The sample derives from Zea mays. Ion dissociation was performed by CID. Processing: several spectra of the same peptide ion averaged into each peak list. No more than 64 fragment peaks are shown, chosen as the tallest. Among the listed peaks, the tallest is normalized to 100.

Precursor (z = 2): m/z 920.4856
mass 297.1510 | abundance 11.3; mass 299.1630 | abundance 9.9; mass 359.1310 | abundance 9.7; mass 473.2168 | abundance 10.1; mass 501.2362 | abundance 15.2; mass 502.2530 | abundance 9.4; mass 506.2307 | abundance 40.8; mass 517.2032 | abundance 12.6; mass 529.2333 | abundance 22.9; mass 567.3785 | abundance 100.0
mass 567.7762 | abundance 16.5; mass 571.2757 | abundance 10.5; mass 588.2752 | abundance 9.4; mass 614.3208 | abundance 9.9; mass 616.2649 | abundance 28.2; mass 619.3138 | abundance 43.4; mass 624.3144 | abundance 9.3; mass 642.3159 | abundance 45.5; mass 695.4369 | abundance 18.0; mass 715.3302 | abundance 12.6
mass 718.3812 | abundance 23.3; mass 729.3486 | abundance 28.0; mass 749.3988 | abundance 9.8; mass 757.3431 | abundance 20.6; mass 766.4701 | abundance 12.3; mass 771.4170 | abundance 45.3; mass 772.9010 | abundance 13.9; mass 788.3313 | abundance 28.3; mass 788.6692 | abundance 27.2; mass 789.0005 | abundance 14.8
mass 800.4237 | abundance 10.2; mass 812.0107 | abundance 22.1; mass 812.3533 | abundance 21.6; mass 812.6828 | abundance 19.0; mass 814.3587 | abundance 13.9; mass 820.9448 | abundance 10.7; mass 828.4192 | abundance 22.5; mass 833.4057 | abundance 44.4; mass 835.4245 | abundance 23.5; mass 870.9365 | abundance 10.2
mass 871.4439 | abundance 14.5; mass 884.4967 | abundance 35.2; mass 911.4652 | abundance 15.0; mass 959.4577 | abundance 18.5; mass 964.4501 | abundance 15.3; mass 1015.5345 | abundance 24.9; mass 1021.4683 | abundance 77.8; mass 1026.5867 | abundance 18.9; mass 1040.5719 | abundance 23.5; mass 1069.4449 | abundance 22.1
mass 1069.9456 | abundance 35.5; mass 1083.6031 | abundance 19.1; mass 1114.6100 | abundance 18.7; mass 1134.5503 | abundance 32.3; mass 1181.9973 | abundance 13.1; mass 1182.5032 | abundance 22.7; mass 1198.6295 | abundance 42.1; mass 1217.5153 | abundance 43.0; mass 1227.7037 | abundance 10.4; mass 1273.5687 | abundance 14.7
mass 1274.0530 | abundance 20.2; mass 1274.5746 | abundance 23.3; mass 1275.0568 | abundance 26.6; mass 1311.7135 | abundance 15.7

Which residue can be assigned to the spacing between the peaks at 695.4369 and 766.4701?
Subtraction gives 71.0332, which matches the residue mass of alanine (A) (71.0371).

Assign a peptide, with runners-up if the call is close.
VAN[Deamidated]GWLN[Deamidated]GPYAQPPILK
Est. probability: 99%
Competing matches: -

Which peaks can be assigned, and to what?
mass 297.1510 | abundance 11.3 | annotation internal AQP; mass 299.1630 | abundance 9.9 | annotation unknown; mass 359.1310 | abundance 9.7 | annotation internal N[Deamidated]GW; mass 473.2168 | abundance 10.1 | annotation unknown; mass 501.2362 | abundance 15.2 | annotation a5; mass 502.2530 | abundance 9.4 | annotation unknown; mass 506.2307 | abundance 40.8 | annotation unknown; mass 517.2032 | abundance 12.6 | annotation unknown; mass 529.2333 | abundance 22.9 | annotation b5; mass 567.3785 | abundance 100.0 | annotation y5
mass 567.7762 | abundance 16.5 | annotation unknown; mass 571.2757 | abundance 10.5 | annotation unknown; mass 588.2752 | abundance 9.4 | annotation unknown; mass 614.3208 | abundance 9.9 | annotation a6; mass 616.2649 | abundance 28.2 | annotation unknown; mass 619.3138 | abundance 43.4 | annotation unknown; mass 624.3144 | abundance 9.3 | annotation unknown; mass 642.3159 | abundance 45.5 | annotation b6; mass 695.4369 | abundance 18.0 | annotation y6; mass 715.3302 | abundance 12.6 | annotation unknown
mass 718.3812 | abundance 23.3 | annotation unknown; mass 729.3486 | abundance 28.0 | annotation a7; mass 749.3988 | abundance 9.8 | annotation y13^2; mass 757.3431 | abundance 20.6 | annotation b7; mass 766.4701 | abundance 12.3 | annotation y7; mass 771.4170 | abundance 45.3 | annotation unknown; mass 772.9010 | abundance 13.9 | annotation unknown; mass 788.3313 | abundance 28.3 | annotation unknown; mass 788.6692 | abundance 27.2 | annotation unknown; mass 789.0005 | abundance 14.8 | annotation unknown
mass 800.4237 | abundance 10.2 | annotation unknown; mass 812.0107 | abundance 22.1 | annotation unknown; mass 812.3533 | abundance 21.6 | annotation unknown; mass 812.6828 | abundance 19.0 | annotation unknown; mass 814.3587 | abundance 13.9 | annotation b8; mass 820.9448 | abundance 10.7 | annotation unknown; mass 828.4192 | abundance 22.5 | annotation unknown; mass 833.4057 | abundance 44.4 | annotation unknown; mass 835.4245 | abundance 23.5 | annotation y15^2; mass 870.9365 | abundance 10.2 | annotation y16^2
mass 871.4439 | abundance 14.5 | annotation y16^2+i; mass 884.4967 | abundance 35.2 | annotation unknown; mass 911.4652 | abundance 15.0 | annotation precursor-18^2; mass 959.4577 | abundance 18.5 | annotation unknown; mass 964.4501 | abundance 15.3 | annotation unknown; mass 1015.5345 | abundance 24.9 | annotation unknown; mass 1021.4683 | abundance 77.8 | annotation unknown; mass 1026.5867 | abundance 18.9 | annotation y9; mass 1040.5719 | abundance 23.5 | annotation unknown; mass 1069.4449 | abundance 22.1 | annotation unknown
mass 1069.9456 | abundance 35.5 | annotation unknown; mass 1083.6031 | abundance 19.1 | annotation y10; mass 1114.6100 | abundance 18.7 | annotation unknown; mass 1134.5503 | abundance 32.3 | annotation unknown; mass 1181.9973 | abundance 13.1 | annotation unknown; mass 1182.5032 | abundance 22.7 | annotation unknown; mass 1198.6295 | abundance 42.1 | annotation y11; mass 1217.5153 | abundance 43.0 | annotation unknown; mass 1227.7037 | abundance 10.4 | annotation unknown; mass 1273.5687 | abundance 14.7 | annotation b12
mass 1274.0530 | abundance 20.2 | annotation unknown; mass 1274.5746 | abundance 23.3 | annotation unknown; mass 1275.0568 | abundance 26.6 | annotation unknown; mass 1311.7135 | abundance 15.7 | annotation y12

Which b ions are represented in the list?
b5, b6, b7, b8 and b12.